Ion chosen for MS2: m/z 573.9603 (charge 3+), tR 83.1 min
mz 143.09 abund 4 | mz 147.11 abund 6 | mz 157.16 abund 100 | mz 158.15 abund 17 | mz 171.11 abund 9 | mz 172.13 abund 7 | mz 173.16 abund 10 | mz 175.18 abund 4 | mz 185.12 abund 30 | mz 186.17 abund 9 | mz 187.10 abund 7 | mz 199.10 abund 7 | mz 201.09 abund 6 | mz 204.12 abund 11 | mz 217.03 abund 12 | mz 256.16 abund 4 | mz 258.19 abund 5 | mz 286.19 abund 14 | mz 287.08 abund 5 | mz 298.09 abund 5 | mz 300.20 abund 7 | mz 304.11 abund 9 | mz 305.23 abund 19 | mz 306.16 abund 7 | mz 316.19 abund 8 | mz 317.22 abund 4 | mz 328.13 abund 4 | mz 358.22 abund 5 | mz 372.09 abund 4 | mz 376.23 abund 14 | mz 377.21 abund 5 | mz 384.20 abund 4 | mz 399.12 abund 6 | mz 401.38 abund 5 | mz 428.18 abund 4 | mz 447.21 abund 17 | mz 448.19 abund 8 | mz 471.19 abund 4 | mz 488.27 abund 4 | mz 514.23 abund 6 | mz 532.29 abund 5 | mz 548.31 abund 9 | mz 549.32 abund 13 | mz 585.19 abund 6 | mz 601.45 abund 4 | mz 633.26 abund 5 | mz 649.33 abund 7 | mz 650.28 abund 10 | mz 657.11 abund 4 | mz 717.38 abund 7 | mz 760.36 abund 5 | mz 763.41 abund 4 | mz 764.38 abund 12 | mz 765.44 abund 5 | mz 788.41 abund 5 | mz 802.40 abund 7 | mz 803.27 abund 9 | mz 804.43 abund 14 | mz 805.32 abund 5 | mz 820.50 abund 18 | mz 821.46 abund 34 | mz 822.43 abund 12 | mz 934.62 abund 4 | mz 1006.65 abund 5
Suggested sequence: AITDSLDALGNTTAATGK - 99%
Molecular formula: C71H122N20O29
Monoisotopic mass: 1718.8687 Da
Precursor mass error: -5.6 ppm
Explained intensity: 44%
Cleavages seen: 13 of 17
From protein: H(+)-exporting diphosphatase (AB1Y20_003728, A0AB34J831)
Location: 479-496
Species: Prymnesium parvum
Order taken from the database: A1-I2, D4-S5, D7-L9
Peak assignments:
mz 143.09 abund 4 unassigned | mz 147.11 abund 6 y1 | mz 157.16 abund 100 a2 | mz 158.15 abund 17 unassigned | mz 171.11 abund 9 unassigned | mz 172.13 abund 7 unassigned | mz 173.16 abund 10 unassigned | mz 175.18 abund 4 unassigned | mz 185.12 abund 30 b2 | mz 186.17 abund 9 unassigned | mz 187.10 abund 7 unassigned | mz 199.10 abund 7 unassigned | mz 201.09 abund 6 unassigned | mz 204.12 abund 11 y2 | mz 217.03 abund 12 unassigned | mz 256.16 abund 4 unassigned | mz 258.19 abund 5 a3 | mz 286.19 abund 14 b3 | mz 287.08 abund 5 unassigned | mz 298.09 abund 5 unassigned | mz 300.20 abund 7 unassigned | mz 304.11 abund 9 unassigned | mz 305.23 abund 19 y3 | mz 306.16 abund 7 unassigned | mz 316.19 abund 8 unassigned | mz 317.22 abund 4 unassigned | mz 328.13 abund 4 unassigned | mz 358.22 abund 5 y4-H2O | mz 372.09 abund 4 unassigned | mz 376.23 abund 14 y4 | mz 377.21 abund 5 y4 13C | mz 384.20 abund 4 unassigned | mz 399.12 abund 6 unassigned | mz 401.38 abund 5 unassigned | mz 428.18 abund 4 unassigned | mz 447.21 abund 17 y5 | mz 448.19 abund 8 unassigned | mz 471.19 abund 4 unassigned | mz 488.27 abund 4 b5 | mz 514.23 abund 6 unassigned | mz 532.29 abund 5 unassigned | mz 548.31 abund 9 y6 | mz 549.32 abund 13 unassigned | mz 585.19 abund 6 unassigned | mz 601.45 abund 4 b6 | mz 633.26 abund 5 unassigned | mz 649.33 abund 7 y7 | mz 650.28 abund 10 unassigned | mz 657.11 abund 4 unassigned | mz 717.38 abund 7 unassigned | mz 760.36 abund 5 unassigned | mz 763.41 abund 4 y8 | mz 764.38 abund 12 unassigned | mz 765.44 abund 5 unassigned | mz 788.41 abund 5 unassigned | mz 802.40 abund 7 y9-H2O | mz 803.27 abund 9 unassigned | mz 804.43 abund 14 unassigned | mz 805.32 abund 5 unassigned | mz 820.50 abund 18 y9 | mz 821.46 abund 34 unassigned | mz 822.43 abund 12 unassigned | mz 934.62 abund 4 unassigned | mz 1006.65 abund 5 unassigned

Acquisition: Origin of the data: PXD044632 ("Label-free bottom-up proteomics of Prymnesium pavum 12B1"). Sample organism: Prymnesium parvum. The enzyme used for digestion was trypsin. Run on Orbitrap Fusion, fragmented with HCD. Fragments were measured at unit resolution, so match them within 0.5 m/z.